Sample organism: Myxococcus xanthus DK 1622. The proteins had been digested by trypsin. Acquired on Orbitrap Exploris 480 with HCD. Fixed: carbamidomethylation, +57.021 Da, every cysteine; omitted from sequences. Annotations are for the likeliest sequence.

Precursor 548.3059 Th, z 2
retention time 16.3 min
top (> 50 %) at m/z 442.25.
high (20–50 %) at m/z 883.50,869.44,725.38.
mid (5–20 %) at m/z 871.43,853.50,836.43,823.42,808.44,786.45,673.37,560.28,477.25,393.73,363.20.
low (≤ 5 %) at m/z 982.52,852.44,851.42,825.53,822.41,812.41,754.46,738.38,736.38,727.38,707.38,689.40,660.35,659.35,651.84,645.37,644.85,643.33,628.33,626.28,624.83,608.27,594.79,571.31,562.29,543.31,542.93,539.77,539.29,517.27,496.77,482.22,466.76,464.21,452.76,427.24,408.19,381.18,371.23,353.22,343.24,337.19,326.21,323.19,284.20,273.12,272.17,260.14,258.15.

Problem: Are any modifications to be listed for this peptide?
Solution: No, none.

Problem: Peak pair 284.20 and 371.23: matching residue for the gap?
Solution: The distance between the peaks is 87.03, which fits the residue mass of serine (S), 87.03.

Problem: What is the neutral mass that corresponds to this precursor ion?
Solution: The expression (m/z − 1.00728) × 2 evaluates to 1094.597 Da.

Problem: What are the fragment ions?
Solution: {"y5+": 571.31, "y6+": 628.33, "y7+": 725.38, "y7++": 363.20, "y8+": 812.41, "y9+": 869.44, "y10+": 982.52, "b3+": 284.20, "b4+": 371.23, "y7-H2O+": 707.38, "b4-H2O+": 353.22, "a4+": 343.24, "int(LGS)": 258.15, "int(PGPE)": 381.18, "int(PGPET)": 482.22}

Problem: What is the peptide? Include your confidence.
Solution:
1) LLGSPGPETPK, 0.99

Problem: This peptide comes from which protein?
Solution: Chemotaxis protein CheW (cheW, Q1D355), residues 85 to 95.

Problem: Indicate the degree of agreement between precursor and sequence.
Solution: m/z calculated: 548.3059. Resulting error: +0.1 ppm.